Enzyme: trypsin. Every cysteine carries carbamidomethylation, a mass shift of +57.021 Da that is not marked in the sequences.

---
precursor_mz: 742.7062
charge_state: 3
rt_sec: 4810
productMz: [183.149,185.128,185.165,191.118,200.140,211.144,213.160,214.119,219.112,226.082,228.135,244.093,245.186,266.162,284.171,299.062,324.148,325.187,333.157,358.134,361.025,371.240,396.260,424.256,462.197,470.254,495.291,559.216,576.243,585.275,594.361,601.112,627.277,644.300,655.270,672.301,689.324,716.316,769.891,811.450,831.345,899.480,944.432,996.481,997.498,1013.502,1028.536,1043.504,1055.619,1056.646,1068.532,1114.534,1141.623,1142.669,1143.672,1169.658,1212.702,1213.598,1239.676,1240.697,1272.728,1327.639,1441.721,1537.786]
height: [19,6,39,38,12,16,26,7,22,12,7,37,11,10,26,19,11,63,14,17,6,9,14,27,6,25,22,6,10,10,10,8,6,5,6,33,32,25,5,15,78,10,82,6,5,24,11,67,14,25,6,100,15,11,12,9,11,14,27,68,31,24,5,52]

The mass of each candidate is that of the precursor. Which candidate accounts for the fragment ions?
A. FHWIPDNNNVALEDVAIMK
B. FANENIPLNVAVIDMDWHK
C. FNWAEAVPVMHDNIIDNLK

Answer: B (FANENIPLNVAVIDMDWHK).

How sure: 0.99
Fragment ions:
- 183.149: internal IP-CO
- 185.165: internal VI-CO
- 191.118: a2+
- 200.140: internal NI-CO
- 211.144: internal IP
- 213.160: internal VI
- 214.119: internal NV
- 219.112: b2+
- 226.082: internal NE-H2O
- 228.135: internal NI
- 244.093: internal NE
- 266.162: y2-H2O+
- 284.171: y2+
- 324.148: internal WH
- 325.187: internal NIP
- 333.157: b3+
- 358.134: internal NEN
- 424.256: internal PLNV
- 462.197: b4+
- 470.254: y3+
- 495.291: internal PLNVA
- 559.216: b5-NH3+
- 576.243: b5+
- 585.275: y4+
- 594.361: internal PLNVAV
- 672.301: b6-NH3+
- 689.324: b6+
- 716.316: y5+
- 831.345: y6+
- 899.480: b8+
- 944.432: y7+
- 996.481: b9-NH3+
- 1013.502: b9+
- 1043.504: y8+
- 1114.534: y9+
- 1213.598: y10+
- 1327.639: y11+
- 1537.786: y13+